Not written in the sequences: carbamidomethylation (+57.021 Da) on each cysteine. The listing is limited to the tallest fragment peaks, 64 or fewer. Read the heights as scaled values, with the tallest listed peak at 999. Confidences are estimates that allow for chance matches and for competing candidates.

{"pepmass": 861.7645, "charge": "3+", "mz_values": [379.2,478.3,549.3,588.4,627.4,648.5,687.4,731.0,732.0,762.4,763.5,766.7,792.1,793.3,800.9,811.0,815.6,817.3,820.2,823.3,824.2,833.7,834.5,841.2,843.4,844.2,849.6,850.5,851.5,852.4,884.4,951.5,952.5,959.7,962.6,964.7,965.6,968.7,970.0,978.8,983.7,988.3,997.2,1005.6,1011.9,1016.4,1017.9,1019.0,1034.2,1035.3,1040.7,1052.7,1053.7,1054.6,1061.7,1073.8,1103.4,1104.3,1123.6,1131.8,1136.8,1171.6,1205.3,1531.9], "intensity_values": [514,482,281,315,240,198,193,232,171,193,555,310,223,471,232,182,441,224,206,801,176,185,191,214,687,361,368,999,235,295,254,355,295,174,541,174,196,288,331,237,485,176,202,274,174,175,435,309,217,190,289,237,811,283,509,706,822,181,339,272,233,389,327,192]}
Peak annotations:
  379.2 y(3) +GFR
  478.3 y(4) +V
  549.3 y(5) +A
  648.5 y(6) +V
  763.5 y(7) +D
  850.5 y(8) +S
  951.5 y(9) +T
  1052.7 y(10) +T
  1123.6 y(11) +A
  800.9 y(16)++
  627.4 b(6)
  884.4 b(9) +GEA
  983.7 b(10) +V
  1040.7 b(11) +G
  1171.6 b(12) +M
  731.0 b(15)++ +SMA
  1531.9 b(16) +A
  766.7 b(16)++
  817.3 b(17)++ +T
  968.7 b(20)++ +TSD
  1017.9 b(21)++ +V
  1053.7 b(22)++ +A
  1103.4 b(23)++ +V
  1131.8 b(24)++ +G
  1205.3 b(25)++ +F
  792.1 y(16)-H2O++
  1005.6 y(21)-H2O++
  965.6 b(10)-H2O
  851.5 y(8) iso1
Hits:
1) LESLLAGEAVGMSMAATTSDVAVGFR	0.99
Mods: none; Monoisotopic mass: 2582.2720 Da; Explained intensity: 50%; Order taken from the database: L1-A6, G7-A9, S13-A15

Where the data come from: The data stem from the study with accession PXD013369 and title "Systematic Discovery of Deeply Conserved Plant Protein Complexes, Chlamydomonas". Species of origin: Chlamydomonas reinhardtii. The sample: run type: fraction series; strain: UTEX 2337 (cell wall-less); material: whole cells; extract: nuclear extract (CelLytic PN kit); method: size exclusion fractionation (BioSep-SEC-s4000), Orbitrap Fusion; fraction: 27. Digestion of the proteins employed trypsin. Fragment tolerance: 0.5 m/z.